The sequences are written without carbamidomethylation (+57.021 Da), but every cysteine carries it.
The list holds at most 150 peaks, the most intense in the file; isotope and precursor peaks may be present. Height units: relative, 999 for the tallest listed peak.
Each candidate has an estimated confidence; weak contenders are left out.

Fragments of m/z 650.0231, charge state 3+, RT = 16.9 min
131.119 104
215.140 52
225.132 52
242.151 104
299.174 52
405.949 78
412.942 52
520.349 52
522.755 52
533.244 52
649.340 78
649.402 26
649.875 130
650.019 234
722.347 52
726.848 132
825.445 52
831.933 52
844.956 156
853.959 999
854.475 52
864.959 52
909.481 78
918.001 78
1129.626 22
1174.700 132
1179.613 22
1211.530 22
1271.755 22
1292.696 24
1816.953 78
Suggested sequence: IQGPNYTPGKKEDLFLK, 0.90
Formula: C90H142N22O26
Theoretical neutral mass: 1947.0466 Da
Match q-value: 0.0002
Ions assigned: 520.349 [y4] | 1174.700 [y10] | 825.445 [y14++] | 853.959 [y15++] | 918.001 [y16++] | 242.151 [b2] | 299.174 [b3] | 844.956 [y15-H2O++] | 1816.953 [y16-H2O] | 909.481 [y16-NH3++]

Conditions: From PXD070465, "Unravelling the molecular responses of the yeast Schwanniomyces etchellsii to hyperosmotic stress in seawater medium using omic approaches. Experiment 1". Experimental condition: organism: Schwanniomyces etchellsii; strain: CECT 11406; material: yeast cells. The proteins were cleaved with trypsin. MS/MS acquired on TripleTOF 6600+.